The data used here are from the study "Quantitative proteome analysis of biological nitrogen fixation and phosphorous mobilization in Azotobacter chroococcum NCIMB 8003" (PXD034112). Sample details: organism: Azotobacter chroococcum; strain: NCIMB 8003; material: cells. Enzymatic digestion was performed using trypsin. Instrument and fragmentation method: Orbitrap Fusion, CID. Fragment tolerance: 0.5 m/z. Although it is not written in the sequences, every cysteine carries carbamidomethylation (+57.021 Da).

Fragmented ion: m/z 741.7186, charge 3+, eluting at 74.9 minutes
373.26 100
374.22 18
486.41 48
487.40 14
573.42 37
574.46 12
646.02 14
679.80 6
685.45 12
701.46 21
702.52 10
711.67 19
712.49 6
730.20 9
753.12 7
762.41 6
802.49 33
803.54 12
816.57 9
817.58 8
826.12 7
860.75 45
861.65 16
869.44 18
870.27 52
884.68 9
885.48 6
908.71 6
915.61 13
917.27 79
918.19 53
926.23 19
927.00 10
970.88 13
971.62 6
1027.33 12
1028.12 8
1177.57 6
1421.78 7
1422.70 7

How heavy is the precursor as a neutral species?
Evaluating 3 × (m/z − 1.00728) gives 2222.134 Da.

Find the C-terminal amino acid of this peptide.
That is arginine (R).

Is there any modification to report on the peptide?
Nope.

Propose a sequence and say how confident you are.
AVITATQMMETMITQSLPTR 0.99

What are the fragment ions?
| m/z | ion |
|---|---|
| 373.26 | y3 |
| 374.22 | y3 13C |
| 486.41 | y4 |
| 487.40 | y4 13C |
| 573.42 | y5 |
| 646.02 | b12-H2O²⁺ |
| 685.45 | b7 |
| 701.46 | y6 |
| 702.52 | y6 13C |
| 711.67 | b13²⁺ |
| 753.12 | b14-H2O²⁺ |
| 802.49 | y7 |
| 803.54 | y7 13C |
| 816.57 | b8 |
| 826.12 | b15²⁺ |
| 860.75 | b16-H2O²⁺ |
| 869.44 | b16²⁺ |
| 884.68 | y15²⁺ |
| 915.61 | y8 |
| 917.27 | b17-H2O²⁺ |
| 926.23 | b17²⁺ |
| 970.88 | y17²⁺ |
| 1027.33 | y18²⁺ |
| 1177.57 | b11 |
| 1421.78 | b13 |
| 1422.70 | b13 13C |

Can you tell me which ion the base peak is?
m/z 373.26 is y3: the last 3 residues (PTR), charge 1+.

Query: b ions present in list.
b7, b8, b11, b13, b15, b16 and b17.

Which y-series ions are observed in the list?
y3, y4, y5, y6, y7, y8, y15, y17 and y18.

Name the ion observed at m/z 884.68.
What appears at m/z 884.68 is y15²⁺, namely the last 15 residues (TQMMETMITQSLPTR), charge 2+.